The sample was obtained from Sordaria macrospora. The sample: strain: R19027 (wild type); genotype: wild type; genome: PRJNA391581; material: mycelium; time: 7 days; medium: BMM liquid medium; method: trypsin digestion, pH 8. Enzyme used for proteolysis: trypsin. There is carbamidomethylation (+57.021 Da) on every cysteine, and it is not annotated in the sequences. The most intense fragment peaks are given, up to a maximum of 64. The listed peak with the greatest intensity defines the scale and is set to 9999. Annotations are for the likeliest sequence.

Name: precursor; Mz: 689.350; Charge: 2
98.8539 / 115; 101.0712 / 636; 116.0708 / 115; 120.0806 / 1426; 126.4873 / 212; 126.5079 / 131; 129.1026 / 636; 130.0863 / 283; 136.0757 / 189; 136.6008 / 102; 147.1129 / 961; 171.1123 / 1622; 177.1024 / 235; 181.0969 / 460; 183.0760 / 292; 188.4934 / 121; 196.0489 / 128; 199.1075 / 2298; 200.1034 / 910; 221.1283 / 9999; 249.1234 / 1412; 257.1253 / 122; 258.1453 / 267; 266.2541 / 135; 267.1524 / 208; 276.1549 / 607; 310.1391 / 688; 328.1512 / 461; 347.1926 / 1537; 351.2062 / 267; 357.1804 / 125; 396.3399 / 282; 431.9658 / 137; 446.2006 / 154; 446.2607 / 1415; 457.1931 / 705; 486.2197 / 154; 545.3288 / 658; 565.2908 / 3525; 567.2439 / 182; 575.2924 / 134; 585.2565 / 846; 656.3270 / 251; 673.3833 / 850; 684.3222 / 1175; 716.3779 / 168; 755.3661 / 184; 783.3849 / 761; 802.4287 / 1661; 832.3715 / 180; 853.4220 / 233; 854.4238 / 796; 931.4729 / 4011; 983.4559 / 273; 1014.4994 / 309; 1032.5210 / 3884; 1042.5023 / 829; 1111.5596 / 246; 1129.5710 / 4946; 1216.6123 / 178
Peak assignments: imm. Q (101.0712), imm. F (120.0806), y1-H2O (129.1026), y1-NH3 (130.0863), y1 (147.1129), VA internal (171.1123), PT-H2O internal (181.0969), PT internal (199.1075), a2 (221.1283), b2 (249.1234), y2-H2O (258.1453), y2 (276.1549), PTE-H2O internal (310.1391), PTE internal (328.1512), y3 (347.1926), y4 (446.2607), PTEE internal (457.1931), EEQV internal (486.2197), y5 (545.3288), y10²⁺ (565.2908), y6 (673.3833), PTEEQV internal (684.3222), y7 (802.4287), y8 (931.4729), y9 (1032.5210), y10-H2O (1111.5596), y10 (1129.5710)
Sequences that fit:
#1 TFPTEEQVVAEK [0.99]
Molecular formula: C61H96N14O22; Share of listed intensity explained: 83%; Source protein: Uncharacterized protein (SMACR_08579, A0A8S8ZXX0); Protein's organism: Sordaria macrospora; Neutral mass: 1376.685 Da